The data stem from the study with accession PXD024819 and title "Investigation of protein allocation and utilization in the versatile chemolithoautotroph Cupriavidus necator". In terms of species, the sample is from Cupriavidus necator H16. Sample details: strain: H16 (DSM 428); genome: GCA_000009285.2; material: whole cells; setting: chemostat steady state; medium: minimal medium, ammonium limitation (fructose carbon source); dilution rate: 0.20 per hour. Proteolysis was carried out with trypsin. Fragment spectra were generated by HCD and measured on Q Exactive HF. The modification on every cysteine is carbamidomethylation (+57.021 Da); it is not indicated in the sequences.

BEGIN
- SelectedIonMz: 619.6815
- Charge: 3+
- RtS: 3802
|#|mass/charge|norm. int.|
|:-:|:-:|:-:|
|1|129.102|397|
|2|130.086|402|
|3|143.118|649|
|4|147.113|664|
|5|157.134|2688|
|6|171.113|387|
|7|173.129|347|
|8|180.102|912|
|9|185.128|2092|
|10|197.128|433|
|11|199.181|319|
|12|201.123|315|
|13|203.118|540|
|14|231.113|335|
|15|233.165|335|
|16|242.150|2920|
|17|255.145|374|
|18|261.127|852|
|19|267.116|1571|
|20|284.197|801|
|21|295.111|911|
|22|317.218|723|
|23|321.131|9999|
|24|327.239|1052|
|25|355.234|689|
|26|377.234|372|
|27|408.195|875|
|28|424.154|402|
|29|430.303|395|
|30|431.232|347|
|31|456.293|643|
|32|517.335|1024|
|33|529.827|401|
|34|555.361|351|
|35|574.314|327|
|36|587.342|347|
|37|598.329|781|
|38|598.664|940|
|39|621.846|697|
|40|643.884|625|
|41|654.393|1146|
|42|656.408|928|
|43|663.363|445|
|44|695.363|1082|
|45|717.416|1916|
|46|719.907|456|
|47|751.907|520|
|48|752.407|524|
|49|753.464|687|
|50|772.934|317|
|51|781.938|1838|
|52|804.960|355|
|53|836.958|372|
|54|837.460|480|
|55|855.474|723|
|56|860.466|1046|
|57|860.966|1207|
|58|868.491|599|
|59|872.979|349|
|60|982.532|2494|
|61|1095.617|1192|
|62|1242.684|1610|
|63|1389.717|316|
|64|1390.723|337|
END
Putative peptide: IAGLLM[+15.9949]FINDVHSLGLK
Chance of being right: 99%
PTMs: oxidation on M6
Chemical formula: C85H141N21O23S
Mass error: -0.2 ppm
Share of listed intensity explained: 48%
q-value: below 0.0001
Organism: Cupriavidus necator
Order not shown by the fragments: I1-A2, G15-L16
Identified fragments:
129.102 y1-18
130.086 y1-17
147.113 y1
157.134 a2
185.128 b2
242.150 b3
284.197 int(GLL)
317.218 y3
327.239 a4
355.234 b4
377.234 y7^2+
408.195 int(LM[+15.9949]F)
430.303 y4
431.232 int(GLLM[+15.9949])
517.335 y5
621.846 y11^2+
654.393 y6
663.363 y12-64^2+
695.363 y12^2+
719.907 y13-64^2+
751.907 y13^2+
752.407 y13^2+ isotope
753.464 y7
804.960 y15-64^2+
836.958 y15^2+
837.460 y15^2+ isotope
868.491 y8
982.532 y9
1095.617 y10
1242.684 y11
1389.717 y12
1390.723 y12 isotope